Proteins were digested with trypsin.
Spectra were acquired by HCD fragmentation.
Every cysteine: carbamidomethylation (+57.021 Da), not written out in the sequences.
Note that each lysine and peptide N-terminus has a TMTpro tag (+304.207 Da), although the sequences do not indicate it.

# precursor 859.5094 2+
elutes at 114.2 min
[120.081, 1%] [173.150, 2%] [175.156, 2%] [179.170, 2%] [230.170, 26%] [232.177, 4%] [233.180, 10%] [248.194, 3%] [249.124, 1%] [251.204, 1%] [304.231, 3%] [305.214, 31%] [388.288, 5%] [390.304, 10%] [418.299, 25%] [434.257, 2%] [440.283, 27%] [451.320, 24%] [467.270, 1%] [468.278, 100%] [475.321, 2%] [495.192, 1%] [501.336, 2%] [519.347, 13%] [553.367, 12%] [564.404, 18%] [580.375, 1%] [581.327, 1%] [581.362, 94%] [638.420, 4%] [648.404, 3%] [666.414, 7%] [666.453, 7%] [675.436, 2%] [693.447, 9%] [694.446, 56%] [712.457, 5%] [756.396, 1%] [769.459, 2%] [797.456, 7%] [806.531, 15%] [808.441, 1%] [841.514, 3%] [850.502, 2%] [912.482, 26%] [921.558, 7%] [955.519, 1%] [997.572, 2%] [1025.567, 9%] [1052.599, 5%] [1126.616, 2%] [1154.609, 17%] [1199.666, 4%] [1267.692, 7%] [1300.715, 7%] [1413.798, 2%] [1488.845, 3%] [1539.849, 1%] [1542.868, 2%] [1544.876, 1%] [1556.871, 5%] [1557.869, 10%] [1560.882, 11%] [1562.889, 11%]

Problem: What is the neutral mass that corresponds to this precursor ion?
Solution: A neutral mass of 1717.004 Da follows from (m/z − 1.00728) × 2.

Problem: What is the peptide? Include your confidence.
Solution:
- LTFMDLELK, probability 99%

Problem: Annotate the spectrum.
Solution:
120.081  immonium F
305.214  intact tag
390.304  a(1)
418.299  b(1)
451.320  y(1)
495.192  internal-TFMD
501.336  b(2)-H2O
519.347  b(2)
564.404  y(2)
638.420  a(3)
648.404  b(3)-H2O
666.414  b(3)
675.436  y(3)-H2O
693.447  y(3)
769.459  a(4)
797.456  b(4)
806.531  y(4)
850.502  precursor-H2O 2+
912.482  b(5)
921.558  y(5)
997.572  a(6)
1025.567  b(6)
1052.599  y(6)
1126.616  a(7)
1154.609  b(7)
1199.666  y(7)
1267.692  b(8)
1300.715  y(8)

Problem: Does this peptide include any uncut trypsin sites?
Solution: The peptide contains none.